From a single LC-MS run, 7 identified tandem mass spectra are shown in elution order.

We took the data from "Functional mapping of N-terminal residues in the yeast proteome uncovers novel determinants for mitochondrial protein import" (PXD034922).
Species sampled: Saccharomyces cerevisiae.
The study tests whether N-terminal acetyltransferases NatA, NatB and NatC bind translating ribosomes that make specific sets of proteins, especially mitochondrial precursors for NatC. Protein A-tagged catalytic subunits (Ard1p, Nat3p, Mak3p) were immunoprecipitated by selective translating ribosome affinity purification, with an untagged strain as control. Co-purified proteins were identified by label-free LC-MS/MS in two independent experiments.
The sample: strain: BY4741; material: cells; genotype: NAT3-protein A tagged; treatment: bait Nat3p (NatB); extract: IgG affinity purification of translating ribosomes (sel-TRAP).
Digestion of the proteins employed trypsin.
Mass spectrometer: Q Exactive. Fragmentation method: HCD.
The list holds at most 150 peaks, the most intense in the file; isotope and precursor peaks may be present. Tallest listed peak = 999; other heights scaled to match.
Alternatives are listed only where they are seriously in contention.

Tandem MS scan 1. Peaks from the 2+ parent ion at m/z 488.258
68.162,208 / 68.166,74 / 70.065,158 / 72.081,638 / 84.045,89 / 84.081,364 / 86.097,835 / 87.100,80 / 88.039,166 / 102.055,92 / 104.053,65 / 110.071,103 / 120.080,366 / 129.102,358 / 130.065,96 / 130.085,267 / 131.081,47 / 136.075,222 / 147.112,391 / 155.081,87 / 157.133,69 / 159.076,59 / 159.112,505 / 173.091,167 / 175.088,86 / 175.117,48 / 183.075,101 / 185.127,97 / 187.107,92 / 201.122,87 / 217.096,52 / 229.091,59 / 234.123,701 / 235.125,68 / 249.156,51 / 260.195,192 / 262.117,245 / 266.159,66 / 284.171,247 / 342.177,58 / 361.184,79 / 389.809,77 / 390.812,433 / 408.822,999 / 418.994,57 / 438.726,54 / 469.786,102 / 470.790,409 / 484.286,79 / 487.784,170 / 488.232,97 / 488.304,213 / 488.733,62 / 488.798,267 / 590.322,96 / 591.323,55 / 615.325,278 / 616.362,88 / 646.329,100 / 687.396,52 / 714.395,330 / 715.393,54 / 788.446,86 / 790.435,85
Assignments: 147.112 y1 +K, 284.171 y2 +H, 484.286 y4 +SI, 615.325 y5 +M, 714.395 y6 +V, 262.117 b2 +NF, 361.184 b3 +V, 129.102 y1-H2O, 130.085 y1-NH3, 266.159 y2-H2O, 234.123 a2, 201.122 internal SI, 72.081 Imm-V, 84.081 Imm-K-NH3, 86.097 Imm-L/I, 104.053 Imm-M, 110.071 Imm-H, 120.080 Imm-F, 87.100 Imm-L/I M+1, 235.125 a2 M+1, 715.393 y6 M+1
Suggested sequence: NFVMSIHK
ID confidence: 99%
Backbone bonds with an ion: 5 of 7 | Protein: Protein SDA1 (SDA1, P53313) | Order not fixed by the main ion series: N1-F2, S5-I6

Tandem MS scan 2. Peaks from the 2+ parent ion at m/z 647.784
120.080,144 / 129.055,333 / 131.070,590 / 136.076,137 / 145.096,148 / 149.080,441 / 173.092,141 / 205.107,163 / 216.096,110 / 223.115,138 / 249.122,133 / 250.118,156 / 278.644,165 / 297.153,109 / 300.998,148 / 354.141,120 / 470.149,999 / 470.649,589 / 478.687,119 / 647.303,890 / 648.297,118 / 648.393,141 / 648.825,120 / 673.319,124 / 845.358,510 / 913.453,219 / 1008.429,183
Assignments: 673.319 y5, 845.358 y7 +GD, 1008.429 y8 +Y, 173.092 b2 +AT, 145.096 a2, 120.080 Imm-F, 136.076 Imm-Y
Suggested sequence: ATNYGDESFYK
ID confidence: 90%
Backbone bonds with an ion: 4 of 10 | Protein: General transcription and DNA repair factor IIH subunit SSL1 (SSL1, Q04673) | Order not fixed by the main ion series: A1-T2, G5-D6, E7-K11

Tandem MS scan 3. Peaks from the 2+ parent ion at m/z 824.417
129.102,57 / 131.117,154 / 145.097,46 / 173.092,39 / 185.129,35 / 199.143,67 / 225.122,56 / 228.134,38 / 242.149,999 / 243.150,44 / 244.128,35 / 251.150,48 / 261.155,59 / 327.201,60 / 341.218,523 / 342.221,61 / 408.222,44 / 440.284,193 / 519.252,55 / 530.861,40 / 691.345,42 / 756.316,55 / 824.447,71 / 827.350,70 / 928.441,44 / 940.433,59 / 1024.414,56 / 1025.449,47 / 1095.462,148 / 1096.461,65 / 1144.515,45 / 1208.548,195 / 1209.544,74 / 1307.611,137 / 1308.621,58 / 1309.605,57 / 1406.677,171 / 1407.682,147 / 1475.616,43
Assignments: 519.252 y4, 1024.414 y9, 1095.462 y10 +A, 1208.548 y11 +I, 1307.611 y12 +V, 1406.677 y13 +V, 242.149 b2 +IQ, 341.218 b3 +V, 440.284 b4 +V, 225.122 b2-NH3, 185.129 internal IA, 199.143 internal VV, 228.134 internal QV, 251.150 internal HL, 327.201 internal QVV, 243.150 b2 M+1, 342.221 b3 M+1, 1096.461 y10 M+1, 1209.544 y11 M+1, 1308.621 y12 M+1, 1407.682 y13 M+1
Suggested sequence: IQVVIASDESSHLSY
ID confidence: 90%
Backbone bonds with an ion: 6 of 14 | Protein: Uncharacterized protein YHR127W (YHR127W, P38833) | Order not fixed by the main ion series: I1-Q2, S7-S11, H12-Y15

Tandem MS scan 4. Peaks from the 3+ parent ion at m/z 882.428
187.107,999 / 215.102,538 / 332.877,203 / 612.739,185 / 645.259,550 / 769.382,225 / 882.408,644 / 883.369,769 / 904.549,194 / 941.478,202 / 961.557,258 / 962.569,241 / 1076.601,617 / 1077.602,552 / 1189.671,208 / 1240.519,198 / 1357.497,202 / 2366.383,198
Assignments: 904.549 y8, 961.557 y9 +G, 1076.601 y10 +D, 1189.671 y11 +I, 215.102 b2 +DV, 1357.497 b13, 612.739 b12-H2O++, 187.107 a2, 1077.602 y10 M+1
Suggested sequence: DVTEGSSNAHDEDVIDGPTVSIFIK
ID confidence: 90%
Backbone bonds with an ion: 6 of 24 | Protein: Multiple RNA-binding domain-containing protein 1 (MRD1, Q06106) | Order not fixed by the main ion series: D1-V2, T3-D13, P18-K25

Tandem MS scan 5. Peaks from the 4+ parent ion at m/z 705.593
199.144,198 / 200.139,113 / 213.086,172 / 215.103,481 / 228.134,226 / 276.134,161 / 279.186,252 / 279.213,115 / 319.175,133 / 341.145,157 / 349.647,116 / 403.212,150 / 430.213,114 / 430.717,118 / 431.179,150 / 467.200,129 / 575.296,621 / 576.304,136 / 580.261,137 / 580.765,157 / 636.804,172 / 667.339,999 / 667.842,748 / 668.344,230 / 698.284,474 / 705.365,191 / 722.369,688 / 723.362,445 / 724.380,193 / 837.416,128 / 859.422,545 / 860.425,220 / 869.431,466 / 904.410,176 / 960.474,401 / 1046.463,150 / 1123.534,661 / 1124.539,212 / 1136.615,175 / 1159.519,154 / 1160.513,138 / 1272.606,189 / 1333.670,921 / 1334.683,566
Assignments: 403.212 y3 +PMR, 575.296 y5 +TA, 722.369 y6 +F, 859.422 y7 +H, 430.213 y7++, 960.474 y8 +T, 1123.534 y9 +Y, 1333.670 y11 +PI, 667.339 y11++, 215.103 b2 +VD, 200.139 internal LN-CO, 213.086 internal DP, 228.134 internal LN, 341.145 internal PDQ, 698.284 internal PDQYGH, 430.717 y7++ M+1, 576.304 y5 M+1, 667.842 y11++ M+1, 668.344 y11++ M+2, 860.425 y7 M+1, 1124.539 y9 M+1, 1334.683 y11 M+1
Suggested sequence: VDPDQYGHYALNLPIYTHFTAPMR
ID confidence: 90%
Backbone bonds with an ion: 8 of 23 | Protein: Protein SSD1 (SSD1, P24276) | Order not fixed by the main ion series: V1-D2, P3-L13, P14-I15, T20-A21, P22-R24

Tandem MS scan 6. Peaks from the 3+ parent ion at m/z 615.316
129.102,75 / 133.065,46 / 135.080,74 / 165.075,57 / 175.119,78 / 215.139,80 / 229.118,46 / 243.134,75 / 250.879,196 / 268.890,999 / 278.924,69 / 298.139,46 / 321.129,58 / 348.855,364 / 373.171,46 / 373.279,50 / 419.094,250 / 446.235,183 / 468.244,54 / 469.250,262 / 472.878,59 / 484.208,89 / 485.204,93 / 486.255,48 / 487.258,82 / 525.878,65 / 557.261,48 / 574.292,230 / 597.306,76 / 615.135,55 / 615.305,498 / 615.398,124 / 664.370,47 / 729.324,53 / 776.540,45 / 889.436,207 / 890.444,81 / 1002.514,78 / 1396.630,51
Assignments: 175.119 y1 +R, 446.235 y4 +GVD, 574.292 y5 +Q, 889.436 y8 +DSL, 1002.514 y9 +I, 243.134 b2 +EI, 729.324 b6, 557.261 y5-NH3, 215.139 a2, 890.444 y8 M+1
Suggested sequence: EILEDEIIDSLQGVDR
ID confidence: 90%
Backbone bonds with an ion: 7 of 15 | Protein: Protein SAP1 (SAP1, P39955) | Order not fixed by the main ion series: E1-I2, L3-E6, D9-L11, G13-D15

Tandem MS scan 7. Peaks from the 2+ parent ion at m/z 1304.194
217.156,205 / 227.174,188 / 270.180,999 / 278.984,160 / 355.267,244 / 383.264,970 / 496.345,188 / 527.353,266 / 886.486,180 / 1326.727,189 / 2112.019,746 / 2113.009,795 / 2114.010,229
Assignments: 527.353 y5, 886.486 y8 +EET, 1326.727 y12, 2112.019 y19, 270.180 b3 +GVI, 383.264 b4 +I, 496.345 b5 +L, 355.267 a4, 227.174 internal II, 2113.009 y19 M+1, 2114.010 y19 M+2
Suggested sequence: GVIILPDTEDDINNIVEETPLLGK
ID confidence: 90%
Backbone bonds with an ion: 6 of 23 | Protein: Oxysterol-binding protein homolog 3 (OSH3, P38713) | Order not fixed by the main ion series: G1-I3, P6-I12, N13-V16, E17-T19, P20-K24